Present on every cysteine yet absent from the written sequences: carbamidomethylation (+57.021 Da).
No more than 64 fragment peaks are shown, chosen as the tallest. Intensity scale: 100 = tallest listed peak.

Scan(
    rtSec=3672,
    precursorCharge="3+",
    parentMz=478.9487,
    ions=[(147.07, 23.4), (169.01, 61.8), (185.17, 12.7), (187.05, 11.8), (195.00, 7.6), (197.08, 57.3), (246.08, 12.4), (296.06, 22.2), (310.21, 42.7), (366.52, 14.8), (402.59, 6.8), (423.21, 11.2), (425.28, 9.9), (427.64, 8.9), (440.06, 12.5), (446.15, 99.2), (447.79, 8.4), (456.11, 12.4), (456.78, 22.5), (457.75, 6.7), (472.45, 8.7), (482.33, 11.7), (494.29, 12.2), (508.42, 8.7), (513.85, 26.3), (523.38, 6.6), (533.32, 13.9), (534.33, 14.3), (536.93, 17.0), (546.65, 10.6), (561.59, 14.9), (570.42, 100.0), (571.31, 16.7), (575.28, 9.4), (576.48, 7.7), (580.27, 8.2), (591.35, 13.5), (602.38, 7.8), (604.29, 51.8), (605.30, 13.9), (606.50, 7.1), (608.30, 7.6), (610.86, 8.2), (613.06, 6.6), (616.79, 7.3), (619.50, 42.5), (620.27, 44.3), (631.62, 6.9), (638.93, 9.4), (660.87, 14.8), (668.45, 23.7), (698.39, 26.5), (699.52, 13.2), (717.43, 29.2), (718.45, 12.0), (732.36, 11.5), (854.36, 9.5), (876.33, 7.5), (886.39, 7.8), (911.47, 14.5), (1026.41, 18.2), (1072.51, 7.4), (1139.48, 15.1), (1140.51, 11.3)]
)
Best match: VPVLDGHLATVSVK [near certain]
Calculated mass: 1433.8242 Da | Precursor mass error: +0.0 ppm | Backbone bonds with an ion: 11 of 13 | Source protein: Aspartate-semialdehyde dehydrogenase (asd, D6GSA1) | Order not fixed by the main ion series: T10-S12
Fragment ions: y1 (147.07) | a2 (169.01) | b2 (197.08) | y2 (246.08) | b3 (296.06) | y8^2+ (427.64) | y13^3+ (446.15) | y9^2+ (456.11) | y10^2+ (513.85) | y5 (533.32) | y11^2+ (570.42) | y6 (604.29) | y6 isotope (605.30) | y12-H2O^2+ (610.86) | y12^2+ (620.27) | y13^2+ (668.45) | y7 (717.43) | y7 isotope (718.45) | y8 (854.36) | y9 (911.47) | y10 (1026.41) | y11 (1139.48) | y11 isotope (1140.51)

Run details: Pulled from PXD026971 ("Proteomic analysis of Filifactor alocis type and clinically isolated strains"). Biological source: Filifactor alocis. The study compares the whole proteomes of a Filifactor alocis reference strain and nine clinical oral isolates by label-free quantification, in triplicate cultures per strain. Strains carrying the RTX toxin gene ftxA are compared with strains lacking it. Experimental condition: material: cells; medium: fastidious anaerobe agar; time: 3 days; extract: tryptic digest (PreOmics iST). Proteins were cut into peptides with trypsin. The spectra come from Orbitrap Fusion, and fragmentation was by HCD. Fragments were measured at unit resolution, so match them within 0.5 m/z.